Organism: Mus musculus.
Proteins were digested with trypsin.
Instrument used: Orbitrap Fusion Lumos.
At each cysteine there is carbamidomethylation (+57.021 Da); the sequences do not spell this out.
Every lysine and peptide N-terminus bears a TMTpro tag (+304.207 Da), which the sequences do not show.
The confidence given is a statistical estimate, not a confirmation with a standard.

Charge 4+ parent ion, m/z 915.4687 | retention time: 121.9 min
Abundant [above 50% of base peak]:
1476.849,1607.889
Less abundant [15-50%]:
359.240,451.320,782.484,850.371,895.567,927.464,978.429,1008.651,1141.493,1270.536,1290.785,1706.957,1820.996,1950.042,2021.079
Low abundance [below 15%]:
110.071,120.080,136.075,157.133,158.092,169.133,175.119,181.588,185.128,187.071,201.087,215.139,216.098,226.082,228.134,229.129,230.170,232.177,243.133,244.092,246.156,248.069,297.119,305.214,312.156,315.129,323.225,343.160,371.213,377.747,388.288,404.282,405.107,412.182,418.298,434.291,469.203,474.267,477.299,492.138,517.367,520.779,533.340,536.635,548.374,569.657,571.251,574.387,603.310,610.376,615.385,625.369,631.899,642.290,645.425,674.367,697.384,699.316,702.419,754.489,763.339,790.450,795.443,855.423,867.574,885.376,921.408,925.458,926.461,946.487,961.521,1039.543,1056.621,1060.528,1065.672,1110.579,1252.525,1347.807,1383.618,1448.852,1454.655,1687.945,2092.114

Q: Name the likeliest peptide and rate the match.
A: VLGAHILGPGAGEMVNEAALALEYGASCEDIAR (confidence 99%)

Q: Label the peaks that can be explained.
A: 110.071 is imm H, 136.075 is imm Y, 157.133 is AL-CO internal, 158.092 is y1-NH3, 175.119 is y1, 185.128 is AL internal, 187.071 is GE internal, 201.087 is EA internal, 215.139 is LE-CO internal, 216.098 is GAS internal, 226.082 is NE-H2O internal, 229.129 is y2-NH3, 243.133 is LE internal, 244.092 is NE internal, 246.156 is y2, 248.069 is SC internal, 297.119 is NEA-H2O internal, 305.214 is intact tag, 315.129 is NEA internal, 343.160 is VNE internal, 359.240 is y3, 404.282 is b1, 405.107 is CED internal, 412.182 is PGAGE internal, 474.267 is y4, 492.138 is SCED internal, 517.367 is b2, 533.340 is b8^2, 571.251 is y10^2, 574.387 is b3, 603.310 is y5, 610.376 is b10^2, 645.425 is b4, 754.489 is a5, 763.339 is y6, 782.484 is b5, 795.443 is b14-H2O^2, 850.371 is y7, 867.574 is a6, 895.567 is b6, 921.408 is y8, 978.429 is y9, 1008.651 is b7, 1065.672 is b8, 1141.493 is y10, 1252.525 is y11-H2O, 1270.536 is y11, 1290.785 is b11, 1347.807 is b12, 1383.618 is y12, 1448.852 is a13, 1454.655 is y13, 1476.849 is b13, 1607.889 is b14, 1706.957 is b15, 1820.996 is b16, 1950.042 is b17, 2021.079 is b18, 2092.114 is b19

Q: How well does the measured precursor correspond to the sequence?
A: That is an error of 0.0 ppm, since the calculated m/z is 915.4687.

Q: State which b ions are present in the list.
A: b1, b2, b3, b4, b5, b6, b7, b8, b10, b11, b12, b13, b14, b15, b16, b17, b18 and b19.

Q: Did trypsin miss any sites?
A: No, none.